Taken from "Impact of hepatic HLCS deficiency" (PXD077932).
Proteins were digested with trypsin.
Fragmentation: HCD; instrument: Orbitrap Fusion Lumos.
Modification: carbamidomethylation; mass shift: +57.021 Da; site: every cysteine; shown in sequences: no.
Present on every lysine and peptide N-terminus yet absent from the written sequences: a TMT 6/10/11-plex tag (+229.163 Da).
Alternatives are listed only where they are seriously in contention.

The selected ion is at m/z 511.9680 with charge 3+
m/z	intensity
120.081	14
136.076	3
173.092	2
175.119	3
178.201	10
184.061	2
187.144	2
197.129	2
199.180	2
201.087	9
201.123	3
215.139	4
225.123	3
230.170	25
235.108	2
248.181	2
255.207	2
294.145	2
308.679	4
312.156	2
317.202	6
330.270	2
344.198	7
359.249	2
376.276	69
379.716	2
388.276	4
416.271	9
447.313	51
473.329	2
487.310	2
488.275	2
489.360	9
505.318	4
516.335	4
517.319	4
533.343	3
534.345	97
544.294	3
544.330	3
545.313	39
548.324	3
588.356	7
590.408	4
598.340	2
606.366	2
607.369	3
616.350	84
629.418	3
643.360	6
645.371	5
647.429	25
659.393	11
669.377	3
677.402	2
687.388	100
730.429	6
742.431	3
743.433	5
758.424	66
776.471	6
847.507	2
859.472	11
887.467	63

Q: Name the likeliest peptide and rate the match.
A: SVEAAAELSAK
Confidence: 0.99
Alternatives: none found

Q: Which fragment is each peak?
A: y1 at 376.28; y2 at 447.31; y3 at 534.35; y4 at 647.43; y5 at 776.47; y6 at 847.51; b1 at 317.20; b2 at 416.27; b3 at 545.31; b4 at 616.35; b5 at 687.39; b6 at 758.42; b7 at 887.47; y1-NH3 at 359.25; y3-H2O at 516.34; y4-H2O at 629.42; b4-H2O at 598.34; b5-H2O at 669.38; a2 at 388.28; a3 at 517.32; a4 at 588.36; a5 at 659.39; a6 at 730.43; a7 at 859.47; int. EA-CO at 173.09; int. EA at 201.09; int. LS at 201.12; whole tag at 230.17